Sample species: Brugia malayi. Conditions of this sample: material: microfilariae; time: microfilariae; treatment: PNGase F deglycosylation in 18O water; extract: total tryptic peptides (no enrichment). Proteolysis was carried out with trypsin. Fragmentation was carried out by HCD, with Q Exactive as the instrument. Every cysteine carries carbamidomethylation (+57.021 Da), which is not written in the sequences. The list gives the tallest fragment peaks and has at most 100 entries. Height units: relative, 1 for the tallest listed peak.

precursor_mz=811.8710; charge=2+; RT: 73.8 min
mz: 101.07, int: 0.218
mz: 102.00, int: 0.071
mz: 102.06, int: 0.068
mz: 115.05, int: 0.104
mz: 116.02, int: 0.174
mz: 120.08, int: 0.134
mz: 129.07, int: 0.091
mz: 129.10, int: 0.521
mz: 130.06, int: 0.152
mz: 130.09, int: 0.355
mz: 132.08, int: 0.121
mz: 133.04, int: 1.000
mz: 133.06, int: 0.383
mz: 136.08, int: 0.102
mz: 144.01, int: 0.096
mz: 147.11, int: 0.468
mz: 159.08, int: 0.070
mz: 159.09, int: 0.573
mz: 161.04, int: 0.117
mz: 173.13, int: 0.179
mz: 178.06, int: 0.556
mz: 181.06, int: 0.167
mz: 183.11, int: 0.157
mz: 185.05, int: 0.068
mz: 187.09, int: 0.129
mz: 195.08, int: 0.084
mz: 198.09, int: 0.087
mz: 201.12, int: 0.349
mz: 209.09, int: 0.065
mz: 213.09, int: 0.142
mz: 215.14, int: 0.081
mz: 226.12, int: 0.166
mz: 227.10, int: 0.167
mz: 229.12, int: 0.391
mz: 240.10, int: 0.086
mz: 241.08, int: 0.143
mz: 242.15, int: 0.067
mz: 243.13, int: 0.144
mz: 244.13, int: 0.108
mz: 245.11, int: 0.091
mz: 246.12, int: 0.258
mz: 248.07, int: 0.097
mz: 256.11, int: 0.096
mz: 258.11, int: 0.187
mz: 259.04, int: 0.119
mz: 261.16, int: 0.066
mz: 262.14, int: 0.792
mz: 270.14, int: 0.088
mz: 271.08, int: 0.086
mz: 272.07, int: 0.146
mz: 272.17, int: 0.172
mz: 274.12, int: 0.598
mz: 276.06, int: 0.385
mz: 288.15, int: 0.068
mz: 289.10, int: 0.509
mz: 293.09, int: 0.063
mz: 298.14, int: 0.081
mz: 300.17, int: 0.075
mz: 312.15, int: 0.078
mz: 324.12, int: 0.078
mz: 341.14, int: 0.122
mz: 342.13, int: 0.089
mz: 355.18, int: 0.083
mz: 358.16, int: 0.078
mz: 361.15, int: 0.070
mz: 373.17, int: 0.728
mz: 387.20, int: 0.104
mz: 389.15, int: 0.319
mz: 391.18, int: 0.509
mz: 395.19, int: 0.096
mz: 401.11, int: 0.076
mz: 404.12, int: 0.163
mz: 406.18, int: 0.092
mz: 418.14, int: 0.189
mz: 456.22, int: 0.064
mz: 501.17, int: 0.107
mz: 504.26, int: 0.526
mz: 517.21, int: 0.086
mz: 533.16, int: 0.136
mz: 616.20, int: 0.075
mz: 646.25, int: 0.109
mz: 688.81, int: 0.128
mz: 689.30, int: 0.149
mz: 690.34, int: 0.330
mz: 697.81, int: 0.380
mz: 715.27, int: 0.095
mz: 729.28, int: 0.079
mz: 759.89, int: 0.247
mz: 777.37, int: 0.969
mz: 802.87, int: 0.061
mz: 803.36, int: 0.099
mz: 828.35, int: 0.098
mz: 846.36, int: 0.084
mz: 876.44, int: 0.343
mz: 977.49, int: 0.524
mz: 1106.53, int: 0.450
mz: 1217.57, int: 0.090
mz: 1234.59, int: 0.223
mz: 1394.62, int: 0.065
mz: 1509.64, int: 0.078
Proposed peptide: IDCQETVSWIEDK 99%
Mods: only the fixed ones; Precursor error: -1.2 ppm; Share of listed intensity explained: 73%; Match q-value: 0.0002
Fragment ions: y1+ at 147.11, y2+ at 262.14, y3+ at 391.18, y4+ at 504.26, y5+ at 690.34, y6+ at 777.37, y7+ at 876.44, y8+ at 977.49, y9+ at 1106.53, y10+ at 1234.59, y11+ at 1394.62, y11++ at 697.81, y12+ at 1509.64, b2+ at 229.12, b3+ at 389.15, b4+ at 517.21, b5+ at 646.25, b7+ at 846.36, y1-H2O+ at 129.10, y1-NH3+ at 130.09, y2-H2O+ at 244.13, y2-NH3+ at 245.11, y3-H2O+ at 373.17, y10-NH3+ at 1217.57, y11-H2O++ at 688.81, y11-NH3++ at 689.30, b6-H2O+ at 729.28, b7-H2O+ at 828.35, a2+ at 201.12, a3+ at 361.15, prec-H2O++ at 802.87, prec-NH3++ at 803.36, internal IE-CO at 215.14, internal QE-H2O at 240.10, internal IE at 243.13, internal SW-CO at 246.12, internal DC-CO at 248.07, internal SW-H2O at 256.11, internal QE at 258.11, internal TVS-H2O at 270.14, internal WI-CO at 272.17, internal SW at 274.12, internal DC at 276.06, internal TVS at 288.15, internal CQ at 289.10, internal WI at 300.17, internal IED at 358.16, internal SWI at 387.20, internal DCQ at 404.12, internal CQE at 418.14, internal DCQE at 533.16, immonium Q at 101.07, immonium E at 102.06, immonium C(cam) at 133.04, immonium W at 159.09